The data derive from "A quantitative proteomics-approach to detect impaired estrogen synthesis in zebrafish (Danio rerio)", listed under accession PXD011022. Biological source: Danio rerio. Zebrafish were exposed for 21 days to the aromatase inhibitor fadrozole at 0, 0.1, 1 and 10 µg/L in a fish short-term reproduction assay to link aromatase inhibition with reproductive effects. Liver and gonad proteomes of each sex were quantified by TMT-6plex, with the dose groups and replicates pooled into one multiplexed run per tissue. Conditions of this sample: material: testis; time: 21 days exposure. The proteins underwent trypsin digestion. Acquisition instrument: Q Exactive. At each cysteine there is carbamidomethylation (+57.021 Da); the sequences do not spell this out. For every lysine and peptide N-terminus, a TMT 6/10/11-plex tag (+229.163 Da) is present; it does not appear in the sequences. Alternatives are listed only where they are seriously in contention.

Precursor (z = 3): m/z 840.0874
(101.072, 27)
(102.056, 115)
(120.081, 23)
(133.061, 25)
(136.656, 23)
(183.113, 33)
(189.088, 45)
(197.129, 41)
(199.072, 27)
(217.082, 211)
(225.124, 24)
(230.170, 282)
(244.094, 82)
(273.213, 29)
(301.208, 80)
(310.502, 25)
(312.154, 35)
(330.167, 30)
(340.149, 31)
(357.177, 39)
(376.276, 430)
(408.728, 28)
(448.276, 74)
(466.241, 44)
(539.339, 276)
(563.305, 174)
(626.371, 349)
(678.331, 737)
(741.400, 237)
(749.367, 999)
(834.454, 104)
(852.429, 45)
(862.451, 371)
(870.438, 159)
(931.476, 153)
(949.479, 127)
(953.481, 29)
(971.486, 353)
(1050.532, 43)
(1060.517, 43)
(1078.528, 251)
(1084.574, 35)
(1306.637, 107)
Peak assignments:
| m/z | ion |
|---|---|
| 376.276 | y1 +K |
| 539.339 | y2 +Y |
| 626.371 | y3 +S |
| 741.400 | y4 +D |
| 870.438 | y5 +E |
| 971.486 | y6 +T |
| 1084.574 | y7 +L |
| 301.208 | b1 +A |
| 448.276 | b2 +F |
| 563.305 | b3 +D |
| 678.331 | b4 +D |
| 749.367 | b5 +A |
| 862.451 | b6 +I |
| 949.479 | b7 +S |
| 1078.528 | b8 +E |
| 1306.637 | b10 +LD |
| 852.429 | y5-H2O |
| 953.481 | y6-H2O |
| 931.476 | b7-H2O |
| 1060.517 | b8-H2O |
| 273.213 | a1 |
| 834.454 | a6 |
| 1050.532 | a8 |
| 189.088 | internal SE-CO |
| 199.072 | internal SE-H2O |
| 217.082 | internal SE |
| 244.094 | internal DQ |
| 312.154 | internal ISE-H2O |
| 330.167 | internal ISE |
| 357.177 | internal LDQ |
| 101.072 | Imm-Q |
| 102.056 | Imm-E |
| 120.081 | Imm-F |
| 230.170 | tag ion |
Putative peptide: AFDDAISELDQLTEDSYK (secure, 99%)
PTMs: only the fixed ones
Chemical formula: C105[13C]8H174N22[15N]2O40
Calculated monoisotopic mass: 2517.2528 Da
Error: -4.9 ppm
Backbone bonds with an ion: 16 of 17
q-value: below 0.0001
Protein: 14-3-3 protein zeta/delta (ywhaz, B8JLJ3)
Taxon: Danio rerio
Measured neutral mass: 2517.240 Da